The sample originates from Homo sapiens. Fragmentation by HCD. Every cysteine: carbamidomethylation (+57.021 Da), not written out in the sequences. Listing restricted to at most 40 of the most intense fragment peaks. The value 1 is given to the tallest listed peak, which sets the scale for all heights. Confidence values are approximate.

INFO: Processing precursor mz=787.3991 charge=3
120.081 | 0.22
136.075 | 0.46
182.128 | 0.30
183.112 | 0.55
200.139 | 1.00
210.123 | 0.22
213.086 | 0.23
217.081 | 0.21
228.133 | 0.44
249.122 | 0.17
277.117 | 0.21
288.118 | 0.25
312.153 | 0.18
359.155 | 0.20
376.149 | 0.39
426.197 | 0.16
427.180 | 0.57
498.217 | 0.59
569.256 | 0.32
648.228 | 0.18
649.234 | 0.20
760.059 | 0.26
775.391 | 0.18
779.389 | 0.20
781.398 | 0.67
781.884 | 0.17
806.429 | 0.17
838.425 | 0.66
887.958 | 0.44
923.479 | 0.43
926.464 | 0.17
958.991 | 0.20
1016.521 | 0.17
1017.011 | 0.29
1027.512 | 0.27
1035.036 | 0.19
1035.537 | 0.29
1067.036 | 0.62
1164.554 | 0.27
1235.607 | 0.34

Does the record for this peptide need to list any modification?
Yes, it has oxidation on M18.

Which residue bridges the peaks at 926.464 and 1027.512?
Gap: 101.048 | Match: threonine (T) | Residue mass: 101.048

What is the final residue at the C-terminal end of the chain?
Lysine, written K.

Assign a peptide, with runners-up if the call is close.
1. QVTDAAVLNNVAHTFGLM[Oxidation]DTVK (prob. 0.99)

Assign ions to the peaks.
  120.08 immonium F
  200.14 a2
  210.12 b2-18
  217.08 internal-TD
  228.13 b2
  249.12 internal-TF
  288.12 internal-TDA
  312.15 b3-17
  359.16 internal-TDAA
  426.20 b4-18
  427.18 b4-17
  498.22 b5-17
  569.26 b6-17
  779.39 y7
  781.40 prec-18^3
  781.88 y14^2
  806.43 y15-64^2
  838.43 y15^2
  887.96 y16^2
  923.48 y17^2
  926.46 y8
  958.99 y18^2
  1016.52 y19^2
  1027.51 y9
  1035.04 y20-64^2
  1035.54 y20-64^2 M+1
  1067.04 y20^2
  1164.55 y10
  1235.61 y11

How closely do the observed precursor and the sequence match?
Taking 787.4020 as the calculated m/z, the error equals -3.7 ppm.

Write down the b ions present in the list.
b2.

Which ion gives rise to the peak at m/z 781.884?
It is y14^2 at m/z 781.884: the last 14 residues (NNVAHTFGLMDTVK), charge 2+.